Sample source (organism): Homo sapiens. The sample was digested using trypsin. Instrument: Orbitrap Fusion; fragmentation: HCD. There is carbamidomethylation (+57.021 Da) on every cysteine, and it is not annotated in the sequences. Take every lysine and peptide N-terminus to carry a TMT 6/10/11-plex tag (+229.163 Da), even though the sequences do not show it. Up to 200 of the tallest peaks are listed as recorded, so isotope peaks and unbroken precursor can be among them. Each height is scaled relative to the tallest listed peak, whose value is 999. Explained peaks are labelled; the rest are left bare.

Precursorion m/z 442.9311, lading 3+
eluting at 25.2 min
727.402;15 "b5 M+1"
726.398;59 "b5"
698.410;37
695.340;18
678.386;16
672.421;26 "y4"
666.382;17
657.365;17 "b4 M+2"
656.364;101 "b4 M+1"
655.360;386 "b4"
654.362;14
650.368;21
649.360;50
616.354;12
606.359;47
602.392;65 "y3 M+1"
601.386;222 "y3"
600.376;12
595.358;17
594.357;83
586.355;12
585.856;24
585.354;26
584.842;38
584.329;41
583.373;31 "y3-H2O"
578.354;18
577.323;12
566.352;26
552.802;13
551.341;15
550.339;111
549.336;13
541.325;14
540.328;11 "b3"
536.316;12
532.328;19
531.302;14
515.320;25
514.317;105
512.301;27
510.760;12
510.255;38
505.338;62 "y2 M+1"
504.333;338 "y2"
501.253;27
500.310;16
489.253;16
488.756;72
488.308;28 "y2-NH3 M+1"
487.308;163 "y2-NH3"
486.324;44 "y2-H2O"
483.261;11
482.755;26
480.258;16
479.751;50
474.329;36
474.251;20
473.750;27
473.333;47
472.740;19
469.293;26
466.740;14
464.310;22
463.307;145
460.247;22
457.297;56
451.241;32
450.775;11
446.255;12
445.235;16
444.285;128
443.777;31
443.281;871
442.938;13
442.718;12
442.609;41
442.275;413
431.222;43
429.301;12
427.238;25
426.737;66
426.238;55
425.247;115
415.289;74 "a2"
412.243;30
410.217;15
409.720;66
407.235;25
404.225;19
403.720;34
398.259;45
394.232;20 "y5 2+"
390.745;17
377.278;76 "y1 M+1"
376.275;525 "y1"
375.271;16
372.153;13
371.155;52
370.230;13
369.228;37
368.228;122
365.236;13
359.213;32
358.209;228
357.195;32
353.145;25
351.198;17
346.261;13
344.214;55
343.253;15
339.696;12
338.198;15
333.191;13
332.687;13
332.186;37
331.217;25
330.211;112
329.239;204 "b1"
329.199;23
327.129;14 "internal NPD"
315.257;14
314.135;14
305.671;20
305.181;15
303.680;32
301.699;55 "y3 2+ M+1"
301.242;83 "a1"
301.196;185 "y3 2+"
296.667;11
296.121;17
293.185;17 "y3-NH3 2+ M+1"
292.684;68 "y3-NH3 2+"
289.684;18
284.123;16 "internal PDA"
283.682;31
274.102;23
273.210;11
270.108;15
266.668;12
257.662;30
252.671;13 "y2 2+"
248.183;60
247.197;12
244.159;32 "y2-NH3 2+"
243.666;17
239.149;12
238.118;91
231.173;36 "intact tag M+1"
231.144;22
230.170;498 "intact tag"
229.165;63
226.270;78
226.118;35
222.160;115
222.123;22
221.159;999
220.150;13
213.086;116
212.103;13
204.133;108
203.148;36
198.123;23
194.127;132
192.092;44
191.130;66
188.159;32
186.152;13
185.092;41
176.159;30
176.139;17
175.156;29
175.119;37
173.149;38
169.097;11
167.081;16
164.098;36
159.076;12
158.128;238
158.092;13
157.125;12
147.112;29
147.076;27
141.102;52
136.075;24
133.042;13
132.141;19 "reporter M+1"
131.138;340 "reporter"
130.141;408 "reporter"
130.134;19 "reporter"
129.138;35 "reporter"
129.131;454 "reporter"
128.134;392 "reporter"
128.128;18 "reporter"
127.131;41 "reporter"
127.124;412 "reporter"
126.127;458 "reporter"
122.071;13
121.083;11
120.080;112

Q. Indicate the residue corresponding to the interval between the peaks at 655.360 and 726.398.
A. The residue matching the gap of 71.038 is alanine (A), residue mass 71.037.

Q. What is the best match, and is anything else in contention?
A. VNPDAPQK
Probability correct: 0.99
Close rivals: none close

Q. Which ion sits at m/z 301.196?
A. m/z 301.196 is due to y3 2+, that is, the last 3 residues (PQK), charge 2+.

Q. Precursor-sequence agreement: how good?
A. Error +0.4 ppm vs. calculated m/z 442.9309.

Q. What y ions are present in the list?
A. y1, y2, y3, y4 and y5.

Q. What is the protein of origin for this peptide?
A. Isoform 3 of Methenyltetrahydrofolate synthase domain-containing protein (MTHFSD, Q2M296-3), residues 64 to 71.